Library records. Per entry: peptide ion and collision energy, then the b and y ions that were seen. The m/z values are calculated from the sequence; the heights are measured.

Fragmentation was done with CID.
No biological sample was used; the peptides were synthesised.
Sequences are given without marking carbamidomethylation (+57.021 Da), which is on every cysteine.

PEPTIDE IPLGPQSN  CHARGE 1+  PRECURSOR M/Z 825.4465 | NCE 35
324.228 2 b3
348.151 2 y3
381.250 3 b4
445.204 48 y4
478.302 2 b5
502.226 63 y5
606.361 29 b6
615.310 22 y6
693.393 20 b7
712.362 100 y7

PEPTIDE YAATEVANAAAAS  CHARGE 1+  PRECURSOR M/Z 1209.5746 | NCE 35
575.278 2 y7
635.304 2 b6
674.347 2 y8
706.341 2 b7
803.389 5 y9
820.384 5 b8
891.421 19 b9
962.458 34 b10
975.474 2 y11
1033.495 47 b11
1104.532 100 b12

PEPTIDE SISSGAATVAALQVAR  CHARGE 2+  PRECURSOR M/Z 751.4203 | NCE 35
246.156 6 y2
288.155 2 b3
345.224 12 y3
375.187 2 b4
414.259 5 y8^2
432.209 3 b5
473.283 38 y4
503.246 6 b6
564.330 2 y12^2
574.283 13 b7
586.367 34 y5
607.846 2 y13^2
651.362 39 y14^2
657.404 57 y6
675.331 9 b8
707.904 2 y15^2
728.441 100 y7
774.399 11 b9
827.510 68 y8
845.436 9 b10
916.473 8 b11
928.557 77 y9
999.595 61 y10
1029.557 8 b12
1070.632 14 y11
1127.653 28 y12
1157.616 8 b13
1214.685 8 y13
1256.684 7 b14
1301.717 8 y14
1327.722 10 b15

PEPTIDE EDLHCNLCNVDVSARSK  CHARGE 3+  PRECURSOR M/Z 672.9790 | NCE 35
234.145 2 y2
245.077 2 b2
248.114 1 b4^2
274.661 6 y5^2
324.195 16 y6^2
358.161 2 b3
381.709 7 y7^2
385.150 1 b6^2
390.246 3 y3
431.243 8 y8^2
441.692 7 b7^2
461.283 7 y4
488.265 9 y9^2
495.220 7 b4
521.708 2 b8^2
548.315 40 y5
568.280 15 y10^2
578.729 10 b9^2
624.822 17 y11^2
628.263 27 b10^2
647.383 37 y6
655.250 100 b5
681.843 11 y12^2
685.777 4 b11^2
735.311 4 b12^2
761.859 28 y13^2
762.410 85 y7
769.293 6 b6
778.827 3 b13^2
814.346 2 b14^2
830.388 27 y14^2
861.479 15 y8
882.377 9 b7
886.930 15 y15^2
892.396 6 b15^2
935.912 9 b16^2
944.444 15 y16^2
975.522 8 y9
1042.408 3 b8
1135.552 1 y10
1156.451 4 b9
1370.546 4 b11

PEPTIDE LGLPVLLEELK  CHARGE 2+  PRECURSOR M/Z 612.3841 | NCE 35
260.197 2 y2
284.197 13 b3
381.250 1 b4
389.239 3 y3
470.789 54 y8^2
480.318 4 b5
518.282 12 y4
527.331 25 y9^2
593.402 10 b6
631.366 9 y5
706.486 10 b7
744.450 9 y6
835.529 4 b8
843.519 4 y7
940.571 100 y8
964.571 3 b9
1053.655 2 y9
1077.655 3 b10
1110.677 2 y10